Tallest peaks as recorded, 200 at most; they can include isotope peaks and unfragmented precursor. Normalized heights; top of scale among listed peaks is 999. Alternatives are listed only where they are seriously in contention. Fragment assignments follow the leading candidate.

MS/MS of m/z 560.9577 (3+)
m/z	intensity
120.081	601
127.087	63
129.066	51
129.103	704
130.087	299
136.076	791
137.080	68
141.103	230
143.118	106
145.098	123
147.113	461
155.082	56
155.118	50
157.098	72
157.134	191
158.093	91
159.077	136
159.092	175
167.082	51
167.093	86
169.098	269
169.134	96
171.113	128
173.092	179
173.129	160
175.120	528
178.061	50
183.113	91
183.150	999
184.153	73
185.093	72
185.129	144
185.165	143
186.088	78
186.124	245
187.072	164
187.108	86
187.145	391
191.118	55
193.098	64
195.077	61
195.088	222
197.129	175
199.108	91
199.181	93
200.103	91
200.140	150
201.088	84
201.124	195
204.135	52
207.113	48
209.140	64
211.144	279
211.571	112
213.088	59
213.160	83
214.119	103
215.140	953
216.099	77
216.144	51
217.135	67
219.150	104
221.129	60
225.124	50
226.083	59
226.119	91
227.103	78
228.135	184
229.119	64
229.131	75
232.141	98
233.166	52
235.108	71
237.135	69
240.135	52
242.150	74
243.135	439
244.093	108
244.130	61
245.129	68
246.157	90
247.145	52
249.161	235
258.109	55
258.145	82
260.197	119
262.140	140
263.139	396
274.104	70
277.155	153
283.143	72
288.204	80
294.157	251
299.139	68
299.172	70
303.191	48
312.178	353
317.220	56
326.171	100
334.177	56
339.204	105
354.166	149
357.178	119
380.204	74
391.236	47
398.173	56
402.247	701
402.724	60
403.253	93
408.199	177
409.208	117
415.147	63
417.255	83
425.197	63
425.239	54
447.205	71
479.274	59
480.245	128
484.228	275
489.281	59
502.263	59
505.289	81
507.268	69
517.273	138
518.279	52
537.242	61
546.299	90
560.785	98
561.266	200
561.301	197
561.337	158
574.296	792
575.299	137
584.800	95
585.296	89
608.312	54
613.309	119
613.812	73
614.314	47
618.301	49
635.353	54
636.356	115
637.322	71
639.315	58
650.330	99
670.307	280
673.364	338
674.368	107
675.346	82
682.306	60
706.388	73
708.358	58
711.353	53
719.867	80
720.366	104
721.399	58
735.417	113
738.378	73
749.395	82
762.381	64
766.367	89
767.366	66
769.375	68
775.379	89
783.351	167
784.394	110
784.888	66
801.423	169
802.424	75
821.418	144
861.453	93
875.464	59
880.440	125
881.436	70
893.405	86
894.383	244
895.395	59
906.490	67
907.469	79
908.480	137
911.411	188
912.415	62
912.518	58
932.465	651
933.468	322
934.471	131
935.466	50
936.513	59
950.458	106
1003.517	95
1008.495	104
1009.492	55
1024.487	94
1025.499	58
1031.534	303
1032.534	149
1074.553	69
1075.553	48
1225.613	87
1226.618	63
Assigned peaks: 158.093 = y1-NH3 | 175.120 = y1 | 215.140 = a2 | 216.144 = a2 13C | 225.124 = b2-H2O | 228.135 = internal-GVA | 229.131 = y2-NH3 | 243.135 = b2 | 246.157 = y2 | 294.157 = internal-VGH | 357.178 = b3 | 402.247 = y4 | 403.253 = y4 13C | 408.199 = internal-NVGH | 425.197 = internal-GHVM | 480.245 = y14^3 | 507.268 = y10-H2O^2 | 517.273 = y5 | 518.279 = y5 13C | 574.296 = y6 | 575.299 = y6 13C | 584.800 = y11^2 | 585.296 = y11^2 13C | 613.309 = y12^2 | 613.812 = y12^2 13C | 614.314 = y12^2 13C2 | 650.330 = b6 | 673.364 = y7 | 674.368 = y7 13C | 711.353 = y14-NH3^2 | 719.867 = y14^2 | 720.366 = y14^2 13C | 721.399 = a7 | 749.395 = b7 | 775.379 = y15-H2O^2 | 784.394 = y15^2 | 801.423 = y8 | 802.424 = y8 13C | 880.440 = b8 | 881.436 = b8 13C | 932.465 = y9 | 933.468 = y9 13C | 934.471 = y9 13C2 | 935.466 = y9 13C3 | 1008.495 = b9 | 1009.492 = b9 13C | 1031.534 = y10 | 1032.534 = y10 13C | 1225.613 = y12 | 1226.618 = y12 13C
Assignment: LENVGHVMQVGDGVAR
Match probability: 99%
Also possible: none close
Theoretical neutral mass: 1679.8413 Da | Mass error: +5.9 ppm | Backbone bonds with an ion: 14 of 15 | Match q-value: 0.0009 | Measured neutral mass: 1679.851 Da | Order not shown by the fragments: G13-V14

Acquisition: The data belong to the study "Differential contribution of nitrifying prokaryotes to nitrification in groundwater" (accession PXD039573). Groundwater filtered on 0.2 µm filters; phenol-chloroform protein extraction, SDS-PAGE, in-gel trypsin digestion; nanoLC-MS/MS on Q Exactive HF with TriVersa NanoMate chip coupling; search against metagenome-assembled genome proteins. Recorded for this sample: material: groundwater filter biomass (0.2 µm); setting: karstic carbonate rock aquifer groundwater; extract: phenol-chloroform protein extract, in-gel tryptic digest. Digest: trypsin. Instrument: Q Exactive HF, HCD.